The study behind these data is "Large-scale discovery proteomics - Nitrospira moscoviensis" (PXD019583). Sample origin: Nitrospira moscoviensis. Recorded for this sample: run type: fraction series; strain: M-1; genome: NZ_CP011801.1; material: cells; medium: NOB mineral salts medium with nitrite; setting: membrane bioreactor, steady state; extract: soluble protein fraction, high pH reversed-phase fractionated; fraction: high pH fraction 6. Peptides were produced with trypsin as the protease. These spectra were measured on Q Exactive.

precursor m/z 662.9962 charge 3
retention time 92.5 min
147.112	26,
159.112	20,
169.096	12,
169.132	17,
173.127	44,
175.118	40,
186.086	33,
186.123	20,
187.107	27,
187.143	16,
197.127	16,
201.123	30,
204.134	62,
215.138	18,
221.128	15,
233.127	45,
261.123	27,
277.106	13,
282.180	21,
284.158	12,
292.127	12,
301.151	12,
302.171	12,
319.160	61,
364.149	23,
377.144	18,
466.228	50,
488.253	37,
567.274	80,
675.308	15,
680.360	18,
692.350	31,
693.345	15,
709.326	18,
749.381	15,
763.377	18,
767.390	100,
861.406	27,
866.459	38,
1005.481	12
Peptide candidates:
  VSIGQFNDPYVSITFDGK - 99%
Modified residues: none
Formula: C91H135N21O29
Calculated mass: 1985.9735 Da
Share of listed intensity explained: 78%
Bond coverage: 10 of 17
Neutral mass: 1985.967 Da
Ion assignments: y1 at 147.112; y2 at 204.134; y3 at 319.160; y4 at 466.228; y5 at 567.274; y6 at 680.360; y7 at 767.390; y8 at 866.459; b2 at 187.107; b8 at 861.406; y2-H2O at 186.123; y3-H2O at 301.151; y7-H2O at 749.381; b2-H2O at 169.096; b3-H2O at 282.180; a2 at 159.112; int. SI-CO at 173.127; int. GQ at 186.086; int. IT-CO at 187.143; int. IT-H2O at 197.127; int. SI at 201.123; int. IT at 215.138; int. PY-CO at 233.127; int. PY at 261.123; int. SIT-H2O at 284.158; int. SIT at 302.171; int. TFD at 364.149; int. FND at 377.144